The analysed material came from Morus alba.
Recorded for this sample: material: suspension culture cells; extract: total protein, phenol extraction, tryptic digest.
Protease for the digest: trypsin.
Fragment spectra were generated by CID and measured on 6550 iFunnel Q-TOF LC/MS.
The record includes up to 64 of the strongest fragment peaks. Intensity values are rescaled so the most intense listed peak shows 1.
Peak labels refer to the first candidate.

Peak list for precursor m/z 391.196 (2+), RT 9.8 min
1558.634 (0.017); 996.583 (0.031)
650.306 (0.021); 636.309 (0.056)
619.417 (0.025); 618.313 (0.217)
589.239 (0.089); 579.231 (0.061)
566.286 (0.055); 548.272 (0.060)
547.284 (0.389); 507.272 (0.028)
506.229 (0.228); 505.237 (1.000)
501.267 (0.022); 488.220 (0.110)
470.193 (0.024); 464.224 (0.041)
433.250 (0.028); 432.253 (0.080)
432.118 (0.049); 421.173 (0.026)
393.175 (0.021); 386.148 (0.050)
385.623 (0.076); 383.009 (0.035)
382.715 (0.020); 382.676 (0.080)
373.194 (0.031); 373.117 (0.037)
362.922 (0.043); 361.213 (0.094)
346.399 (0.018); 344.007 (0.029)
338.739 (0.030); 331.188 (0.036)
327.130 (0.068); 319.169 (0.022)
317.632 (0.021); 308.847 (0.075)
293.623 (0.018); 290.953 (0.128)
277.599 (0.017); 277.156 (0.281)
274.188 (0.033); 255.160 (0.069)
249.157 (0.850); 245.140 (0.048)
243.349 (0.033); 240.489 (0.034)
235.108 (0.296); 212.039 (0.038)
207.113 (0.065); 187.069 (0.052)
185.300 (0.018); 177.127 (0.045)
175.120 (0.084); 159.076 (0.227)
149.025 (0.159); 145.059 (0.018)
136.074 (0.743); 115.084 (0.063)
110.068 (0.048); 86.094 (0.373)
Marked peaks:
- y(1) +R, 175.120
- y(2) +V, 274.188
- y(3) +S, 361.213
- y(4) +A, 432.253
- y(5) +D, 547.284
- y(6) +A, 618.313
- b(2) +YA, 235.108
- b(4) +DA, 421.173
- a(2), 207.113
- a(4), 393.175
- precursor-17^2, 382.676
- imm(Y), 136.074
Assignment: YADASVR
ID confidence: firm
Mods: none
Chemical formula: C33H52N10O12
Calculated monoisotopic mass: 780.3766 Da
Stretches of unproven order: none